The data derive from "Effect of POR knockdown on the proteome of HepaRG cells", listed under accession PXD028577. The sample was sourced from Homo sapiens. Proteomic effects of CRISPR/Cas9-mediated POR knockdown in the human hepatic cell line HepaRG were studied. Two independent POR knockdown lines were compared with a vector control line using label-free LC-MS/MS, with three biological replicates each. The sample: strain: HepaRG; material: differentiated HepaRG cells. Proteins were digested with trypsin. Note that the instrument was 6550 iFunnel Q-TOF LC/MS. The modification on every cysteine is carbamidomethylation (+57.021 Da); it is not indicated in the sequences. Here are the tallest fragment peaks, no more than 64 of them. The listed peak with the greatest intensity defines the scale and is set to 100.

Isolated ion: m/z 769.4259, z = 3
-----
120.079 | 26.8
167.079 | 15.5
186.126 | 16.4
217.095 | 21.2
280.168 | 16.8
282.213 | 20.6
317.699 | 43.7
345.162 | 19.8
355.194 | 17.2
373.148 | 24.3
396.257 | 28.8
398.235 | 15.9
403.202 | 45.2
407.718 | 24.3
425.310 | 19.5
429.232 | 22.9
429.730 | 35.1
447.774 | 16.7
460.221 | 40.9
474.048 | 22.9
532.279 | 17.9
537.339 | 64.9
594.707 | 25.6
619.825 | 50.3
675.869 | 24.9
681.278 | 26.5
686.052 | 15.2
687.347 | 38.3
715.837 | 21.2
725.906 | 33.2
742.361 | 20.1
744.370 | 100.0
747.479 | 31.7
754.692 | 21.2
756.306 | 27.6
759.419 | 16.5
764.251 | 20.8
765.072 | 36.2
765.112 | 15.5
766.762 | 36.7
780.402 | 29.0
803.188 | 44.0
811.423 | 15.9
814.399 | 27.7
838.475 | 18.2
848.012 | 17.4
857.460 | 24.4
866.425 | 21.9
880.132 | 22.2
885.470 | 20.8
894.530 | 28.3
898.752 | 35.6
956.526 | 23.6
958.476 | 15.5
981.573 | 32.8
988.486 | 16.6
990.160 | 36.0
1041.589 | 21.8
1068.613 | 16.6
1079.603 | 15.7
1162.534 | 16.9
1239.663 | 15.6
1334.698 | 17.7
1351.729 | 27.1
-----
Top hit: PVGGLLPLFSSPAGGVLGGGLGGGGGR [90%]
Molecular formula: C103H168N30O30 | Calculated monoisotopic mass: 2305.2543 Da | Precursor error: +0.7 ppm | Share of listed intensity explained: 36% | Cleavages seen: 11 of 26 | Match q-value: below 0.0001 | From protein: Mannosyl-oligosaccharide 1,2-alpha-mannosidase IA (MAN1A1, P33908) | Taxon: Homo sapiens | Neutral mass: 2305.256 Da
Explained peaks:
-----
120.079 | 26.8 "imm(F)"
167.079 | 15.5 "unknown"
186.126 | 16.4 "unknown"
217.095 | 21.2 "unknown"
280.168 | 16.8 "unknown"
282.213 | 20.6 "unknown"
317.699 | 43.7 "unknown"
345.162 | 19.8 "unknown"
355.194 | 17.2 "unknown"
373.148 | 24.3 "unknown"
396.257 | 28.8 "unknown"
398.235 | 15.9 "unknown"
403.202 | 45.2 "y5"
407.718 | 24.3 "unknown"
425.310 | 19.5 "unknown"
429.232 | 22.9 "y11²⁺"
429.730 | 35.1 "unknown"
447.774 | 16.7 "unknown"
460.221 | 40.9 "y6"
474.048 | 22.9 "unknown"
532.279 | 17.9 "internal-PLFSS"
537.339 | 64.9 "b6"
594.707 | 25.6 "unknown"
619.825 | 50.3 "y16²⁺"
675.869 | 24.9 "unknown"
681.278 | 26.5 "unknown"
686.052 | 15.2 "unknown"
687.347 | 38.3 "y9"
715.837 | 21.2 "unknown"
725.906 | 33.2 "unknown"
742.361 | 20.1 "unknown"
744.370 | 100.0 "y10"
747.479 | 31.7 "b8"
754.692 | 21.2 "unknown"
756.306 | 27.6 "unknown"
759.419 | 16.5 "unknown"
764.251 | 20.8 "unknown"
765.072 | 36.2 "unknown"
765.112 | 15.5 "unknown"
766.762 | 36.7 "unknown"
780.402 | 29.0 "y19²⁺"
803.188 | 44.0 "unknown"
811.423 | 15.9 "unknown"
814.399 | 27.7 "unknown"
838.475 | 18.2 "unknown"
848.012 | 17.4 "unknown"
857.460 | 24.4 "y11"
866.425 | 21.9 "unknown"
880.132 | 22.2 "unknown"
885.470 | 20.8 "y21²⁺"
894.530 | 28.3 "b9"
898.752 | 35.6 "unknown"
956.526 | 23.6 "y12"
958.476 | 15.5 "unknown"
981.573 | 32.8 "b10"
988.486 | 16.6 "unknown"
990.160 | 36.0 "unknown"
1041.589 | 21.8 "unknown"
1068.613 | 16.6 "b11"
1079.603 | 15.7 "unknown"
1162.534 | 16.9 "unknown"
1239.663 | 15.6 "unknown"
1334.698 | 17.7 "unknown"
1351.729 | 27.1 "unknown"
-----